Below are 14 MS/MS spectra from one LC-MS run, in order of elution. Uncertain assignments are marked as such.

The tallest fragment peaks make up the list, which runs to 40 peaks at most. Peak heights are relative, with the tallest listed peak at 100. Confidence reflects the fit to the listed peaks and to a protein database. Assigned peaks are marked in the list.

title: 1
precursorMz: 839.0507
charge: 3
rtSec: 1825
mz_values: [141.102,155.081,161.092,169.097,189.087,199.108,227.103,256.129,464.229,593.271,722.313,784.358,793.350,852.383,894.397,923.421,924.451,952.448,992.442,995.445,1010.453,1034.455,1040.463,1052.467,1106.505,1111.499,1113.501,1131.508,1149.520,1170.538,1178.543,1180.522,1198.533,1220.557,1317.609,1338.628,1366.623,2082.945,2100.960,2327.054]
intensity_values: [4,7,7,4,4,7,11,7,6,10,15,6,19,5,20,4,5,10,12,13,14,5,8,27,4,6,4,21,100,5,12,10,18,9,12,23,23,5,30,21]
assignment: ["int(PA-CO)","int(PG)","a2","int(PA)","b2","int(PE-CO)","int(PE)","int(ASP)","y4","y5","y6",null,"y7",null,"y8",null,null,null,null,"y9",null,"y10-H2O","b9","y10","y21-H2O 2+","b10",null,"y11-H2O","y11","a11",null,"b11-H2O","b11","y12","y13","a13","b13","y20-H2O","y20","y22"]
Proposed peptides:
1. TSPEPQREDASPAPGTTAEEAMSR (99%)

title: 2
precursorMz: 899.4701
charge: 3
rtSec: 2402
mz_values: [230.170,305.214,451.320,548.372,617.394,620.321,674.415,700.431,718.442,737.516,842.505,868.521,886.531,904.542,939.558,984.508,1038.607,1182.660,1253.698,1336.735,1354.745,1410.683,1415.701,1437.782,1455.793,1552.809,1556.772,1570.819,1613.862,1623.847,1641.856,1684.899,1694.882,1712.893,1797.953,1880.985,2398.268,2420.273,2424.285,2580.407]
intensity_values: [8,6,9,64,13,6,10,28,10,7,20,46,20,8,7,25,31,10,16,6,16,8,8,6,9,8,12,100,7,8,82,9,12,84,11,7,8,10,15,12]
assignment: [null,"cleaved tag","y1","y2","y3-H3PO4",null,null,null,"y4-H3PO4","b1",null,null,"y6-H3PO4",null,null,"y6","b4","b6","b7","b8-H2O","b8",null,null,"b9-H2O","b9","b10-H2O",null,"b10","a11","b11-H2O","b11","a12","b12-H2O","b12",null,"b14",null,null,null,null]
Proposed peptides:
1. [TMTpro]-K[TMTpro]EGDGSATTDAAPATS[Phospho]PK[TMTpro] (99%)

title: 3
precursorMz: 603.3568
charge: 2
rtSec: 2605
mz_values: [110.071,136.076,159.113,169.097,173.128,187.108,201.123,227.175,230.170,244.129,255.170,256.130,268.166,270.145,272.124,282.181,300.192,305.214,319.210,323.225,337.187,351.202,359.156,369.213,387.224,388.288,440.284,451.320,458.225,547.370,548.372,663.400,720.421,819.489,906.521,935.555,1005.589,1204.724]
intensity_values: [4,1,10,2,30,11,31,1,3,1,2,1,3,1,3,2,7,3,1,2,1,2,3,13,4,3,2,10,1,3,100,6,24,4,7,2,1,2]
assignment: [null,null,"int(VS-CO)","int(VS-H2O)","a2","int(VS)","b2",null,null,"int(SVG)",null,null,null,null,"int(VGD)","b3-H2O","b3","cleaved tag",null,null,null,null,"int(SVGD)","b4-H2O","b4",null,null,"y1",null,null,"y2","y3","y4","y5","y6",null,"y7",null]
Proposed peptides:
1. SIVSVGDPK[TMTpro] (99%)

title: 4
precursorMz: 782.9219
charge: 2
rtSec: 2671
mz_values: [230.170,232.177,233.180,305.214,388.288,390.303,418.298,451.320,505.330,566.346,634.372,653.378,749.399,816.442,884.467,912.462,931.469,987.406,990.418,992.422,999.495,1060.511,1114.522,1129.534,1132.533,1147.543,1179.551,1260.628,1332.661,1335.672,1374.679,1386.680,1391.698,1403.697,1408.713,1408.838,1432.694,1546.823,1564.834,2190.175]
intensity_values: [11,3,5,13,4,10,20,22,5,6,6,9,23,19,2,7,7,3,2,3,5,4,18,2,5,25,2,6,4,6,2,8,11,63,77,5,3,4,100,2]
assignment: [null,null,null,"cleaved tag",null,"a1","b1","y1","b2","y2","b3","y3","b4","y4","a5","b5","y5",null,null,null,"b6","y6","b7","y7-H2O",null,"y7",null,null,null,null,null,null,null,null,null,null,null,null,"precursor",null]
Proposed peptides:
1. [TMTpro]-ISEN[Deamidated]YSDK[TMTpro] (99%)

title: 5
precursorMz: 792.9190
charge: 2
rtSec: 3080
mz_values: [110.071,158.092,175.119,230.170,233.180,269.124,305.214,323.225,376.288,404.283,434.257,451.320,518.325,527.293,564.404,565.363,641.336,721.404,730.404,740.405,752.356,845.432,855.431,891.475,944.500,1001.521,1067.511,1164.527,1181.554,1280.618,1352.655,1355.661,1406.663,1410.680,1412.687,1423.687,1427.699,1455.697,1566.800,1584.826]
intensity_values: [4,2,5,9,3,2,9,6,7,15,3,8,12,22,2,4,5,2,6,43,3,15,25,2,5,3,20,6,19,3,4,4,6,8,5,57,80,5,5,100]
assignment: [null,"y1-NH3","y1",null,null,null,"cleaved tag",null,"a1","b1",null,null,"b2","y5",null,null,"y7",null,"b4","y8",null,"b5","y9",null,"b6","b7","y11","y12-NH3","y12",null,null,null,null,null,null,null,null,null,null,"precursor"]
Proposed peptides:
1. [TMTpro]-VNPDDVGGE[Dehydrated]ALGR (85%)
2. another sequence or form (15%)

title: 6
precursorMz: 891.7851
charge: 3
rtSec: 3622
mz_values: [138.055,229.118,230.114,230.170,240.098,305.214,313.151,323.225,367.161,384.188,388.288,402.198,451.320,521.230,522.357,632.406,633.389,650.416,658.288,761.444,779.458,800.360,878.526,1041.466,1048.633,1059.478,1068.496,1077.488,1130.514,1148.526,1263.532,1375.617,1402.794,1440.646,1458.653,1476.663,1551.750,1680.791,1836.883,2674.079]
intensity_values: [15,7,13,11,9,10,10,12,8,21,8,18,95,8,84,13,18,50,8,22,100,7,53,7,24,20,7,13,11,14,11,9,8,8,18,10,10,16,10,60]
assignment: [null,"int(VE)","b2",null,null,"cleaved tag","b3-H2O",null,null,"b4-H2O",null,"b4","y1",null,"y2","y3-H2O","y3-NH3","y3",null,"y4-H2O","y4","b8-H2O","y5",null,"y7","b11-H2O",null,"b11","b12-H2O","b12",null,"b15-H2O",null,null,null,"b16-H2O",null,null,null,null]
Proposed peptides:
1. QTTAPATM[Oxidation]STAASGTTMGLVEQAK[TMTpro] (75%)
2. QTTAP[Oxidation]ATMSTAASGTTMGLVEQAK[TMTpro] (15%)
The peaks do not settle the modification site.

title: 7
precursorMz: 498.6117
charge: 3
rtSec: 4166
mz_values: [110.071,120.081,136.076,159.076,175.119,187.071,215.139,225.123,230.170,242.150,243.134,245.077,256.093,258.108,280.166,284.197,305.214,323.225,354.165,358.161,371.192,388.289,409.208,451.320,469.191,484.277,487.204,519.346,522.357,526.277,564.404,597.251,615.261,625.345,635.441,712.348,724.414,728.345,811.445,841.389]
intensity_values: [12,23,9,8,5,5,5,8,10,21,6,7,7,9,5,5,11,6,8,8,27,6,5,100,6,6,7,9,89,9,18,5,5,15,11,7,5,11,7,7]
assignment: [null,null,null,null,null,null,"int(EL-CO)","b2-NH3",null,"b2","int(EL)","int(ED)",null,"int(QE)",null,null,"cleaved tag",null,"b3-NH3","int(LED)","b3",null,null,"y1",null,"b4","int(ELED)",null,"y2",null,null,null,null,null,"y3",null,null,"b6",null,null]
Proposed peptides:
1. IQELEDMLAK[TMTpro] (99%)

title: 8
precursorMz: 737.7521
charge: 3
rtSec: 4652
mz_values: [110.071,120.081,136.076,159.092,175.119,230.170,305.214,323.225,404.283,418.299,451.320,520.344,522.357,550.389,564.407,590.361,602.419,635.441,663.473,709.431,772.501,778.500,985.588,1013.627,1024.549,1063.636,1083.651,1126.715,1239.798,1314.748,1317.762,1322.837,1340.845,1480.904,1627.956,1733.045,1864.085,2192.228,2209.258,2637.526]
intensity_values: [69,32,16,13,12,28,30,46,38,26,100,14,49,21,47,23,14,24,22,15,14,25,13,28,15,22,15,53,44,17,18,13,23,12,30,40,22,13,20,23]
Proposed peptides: none found

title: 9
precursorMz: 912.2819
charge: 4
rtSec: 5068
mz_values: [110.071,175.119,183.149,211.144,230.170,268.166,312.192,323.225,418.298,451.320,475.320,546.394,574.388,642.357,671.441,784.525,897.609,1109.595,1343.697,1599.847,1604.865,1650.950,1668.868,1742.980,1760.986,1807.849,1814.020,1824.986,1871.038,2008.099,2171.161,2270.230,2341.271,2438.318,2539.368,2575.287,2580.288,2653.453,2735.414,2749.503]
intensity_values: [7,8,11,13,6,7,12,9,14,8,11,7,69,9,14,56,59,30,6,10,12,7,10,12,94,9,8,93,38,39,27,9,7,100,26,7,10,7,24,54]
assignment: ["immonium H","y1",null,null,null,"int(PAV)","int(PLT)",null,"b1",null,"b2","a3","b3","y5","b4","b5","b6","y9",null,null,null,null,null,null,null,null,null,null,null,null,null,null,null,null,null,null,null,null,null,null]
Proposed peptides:
1. [TMTpro]-LGVPLLPLTPAVYHGAAEK[TMTpro]PIEQPIQER selected as M+1 (85%)
2. [TMTpro]-LGVPLLPLTPAVYHGAAEK[TMTpro]PIEQ[Deamidated]PIQER (5%)
The 1 Da shift has two readings: isotope or deamidation.

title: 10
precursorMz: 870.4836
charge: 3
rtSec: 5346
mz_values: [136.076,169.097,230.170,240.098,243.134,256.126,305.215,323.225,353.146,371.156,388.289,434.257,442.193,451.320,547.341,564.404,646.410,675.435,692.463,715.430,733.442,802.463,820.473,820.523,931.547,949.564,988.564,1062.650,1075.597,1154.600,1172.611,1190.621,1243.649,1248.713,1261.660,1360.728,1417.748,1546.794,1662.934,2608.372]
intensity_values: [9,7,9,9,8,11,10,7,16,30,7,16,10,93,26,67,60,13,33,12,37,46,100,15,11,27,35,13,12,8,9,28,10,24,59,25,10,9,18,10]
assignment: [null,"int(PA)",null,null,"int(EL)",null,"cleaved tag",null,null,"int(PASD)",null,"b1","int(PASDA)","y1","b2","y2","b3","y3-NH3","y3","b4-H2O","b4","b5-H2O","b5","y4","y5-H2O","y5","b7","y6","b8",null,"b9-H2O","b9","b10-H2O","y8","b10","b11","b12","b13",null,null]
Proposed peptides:
1. [TMTpro]-EIVSSPASDAVGELEQQLK[TMTpro] selected as M+1 (99%)

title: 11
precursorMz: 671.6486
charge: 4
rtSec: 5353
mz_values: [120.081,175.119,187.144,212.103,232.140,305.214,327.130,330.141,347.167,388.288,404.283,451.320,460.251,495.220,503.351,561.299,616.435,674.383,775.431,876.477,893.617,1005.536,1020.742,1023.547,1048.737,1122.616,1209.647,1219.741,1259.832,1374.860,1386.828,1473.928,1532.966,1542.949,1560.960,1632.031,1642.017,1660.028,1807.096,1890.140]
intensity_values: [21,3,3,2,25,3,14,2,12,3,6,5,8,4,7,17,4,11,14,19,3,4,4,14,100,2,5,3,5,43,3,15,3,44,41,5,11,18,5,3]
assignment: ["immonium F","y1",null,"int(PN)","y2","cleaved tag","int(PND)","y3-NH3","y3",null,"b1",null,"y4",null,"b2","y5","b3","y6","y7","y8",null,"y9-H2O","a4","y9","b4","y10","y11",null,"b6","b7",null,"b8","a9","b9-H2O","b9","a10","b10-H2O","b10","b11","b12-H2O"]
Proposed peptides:
1. [TMTpro]-VVLK[TMTpro]PNDVSVFTTLTIN[Deamidated]GR selected as M+1 (90%)

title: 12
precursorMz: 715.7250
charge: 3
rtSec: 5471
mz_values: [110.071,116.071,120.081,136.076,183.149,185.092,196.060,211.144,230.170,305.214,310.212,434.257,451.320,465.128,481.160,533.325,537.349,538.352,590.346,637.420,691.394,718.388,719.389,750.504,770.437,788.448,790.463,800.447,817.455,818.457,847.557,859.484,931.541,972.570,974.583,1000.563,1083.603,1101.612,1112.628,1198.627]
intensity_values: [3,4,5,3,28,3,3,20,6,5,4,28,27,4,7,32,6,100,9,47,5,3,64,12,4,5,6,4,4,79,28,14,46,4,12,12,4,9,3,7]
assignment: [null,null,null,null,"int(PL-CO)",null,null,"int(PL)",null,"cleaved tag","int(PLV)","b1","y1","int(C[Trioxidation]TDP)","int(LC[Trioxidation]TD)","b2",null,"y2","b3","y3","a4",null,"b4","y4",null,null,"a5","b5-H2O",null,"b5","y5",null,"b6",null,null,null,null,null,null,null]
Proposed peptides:
1. [TMTpro]-EVGEVLC[Trioxidation]TDPLVSK[TMTpro] (85%)
2. another sequence or form (15%)

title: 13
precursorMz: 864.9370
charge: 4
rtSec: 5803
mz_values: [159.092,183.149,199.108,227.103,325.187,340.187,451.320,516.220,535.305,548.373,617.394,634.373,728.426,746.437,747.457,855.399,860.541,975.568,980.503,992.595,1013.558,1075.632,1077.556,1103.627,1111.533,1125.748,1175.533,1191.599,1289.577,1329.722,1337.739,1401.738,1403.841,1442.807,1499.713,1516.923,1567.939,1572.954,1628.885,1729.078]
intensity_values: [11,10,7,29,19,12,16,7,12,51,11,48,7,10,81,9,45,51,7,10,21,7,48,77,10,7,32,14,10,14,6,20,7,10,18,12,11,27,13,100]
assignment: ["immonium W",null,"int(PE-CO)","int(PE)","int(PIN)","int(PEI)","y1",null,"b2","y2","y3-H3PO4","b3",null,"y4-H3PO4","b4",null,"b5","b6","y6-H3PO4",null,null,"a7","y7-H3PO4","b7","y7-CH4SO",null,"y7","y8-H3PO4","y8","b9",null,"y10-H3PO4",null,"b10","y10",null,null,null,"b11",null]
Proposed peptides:
1. [TMTpro]-TEVLLDQPEIWGSGQPINPSM[Oxidation]ES[Phospho]PK[TMTpro] (95%)

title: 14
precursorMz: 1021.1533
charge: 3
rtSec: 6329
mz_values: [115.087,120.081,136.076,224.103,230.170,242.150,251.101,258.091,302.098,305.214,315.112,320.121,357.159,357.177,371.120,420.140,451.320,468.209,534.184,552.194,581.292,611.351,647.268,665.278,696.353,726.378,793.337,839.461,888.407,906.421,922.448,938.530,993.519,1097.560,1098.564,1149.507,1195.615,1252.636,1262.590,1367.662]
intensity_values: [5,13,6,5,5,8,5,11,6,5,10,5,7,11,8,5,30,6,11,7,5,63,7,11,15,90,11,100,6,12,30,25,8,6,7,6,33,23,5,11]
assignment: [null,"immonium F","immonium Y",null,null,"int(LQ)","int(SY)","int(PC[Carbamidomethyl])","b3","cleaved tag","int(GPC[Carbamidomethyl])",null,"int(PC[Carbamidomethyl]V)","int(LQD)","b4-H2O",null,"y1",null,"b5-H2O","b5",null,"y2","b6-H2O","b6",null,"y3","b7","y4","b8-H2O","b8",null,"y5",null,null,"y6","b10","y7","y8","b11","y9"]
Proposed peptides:
1. DGESYLQLQDLLDGFDGPC[Carbamidomethyl]VLDC[Carbamidomethyl]K[TMTpro] (99%)

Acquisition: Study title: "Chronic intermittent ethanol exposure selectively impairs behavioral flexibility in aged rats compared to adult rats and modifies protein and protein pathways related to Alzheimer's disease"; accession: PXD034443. The sample comes from Rattus norvegicus. Young adult (8 weeks) and aged (70 weeks) rats received ethanol or water by gavage every other day ten times, then were tested for spatial memory and behavioral flexibility. Hippocampal proteomes and phosphoproteomes were compared between ethanol- and water-treated rats within each age group using TMTpro multiplexing, with one plex per age group fractionated into many runs. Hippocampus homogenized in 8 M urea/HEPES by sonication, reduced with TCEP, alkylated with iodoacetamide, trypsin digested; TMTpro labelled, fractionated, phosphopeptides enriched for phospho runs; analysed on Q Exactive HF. Sample conditions: material: hippocampus; time: young adult (8 weeks old at start); tmt mix: ethanol gavage and water gavage rats; fraction: 18. Proteins were proteolysed with trypsin. What were the spectra measured on? Q Exactive HF.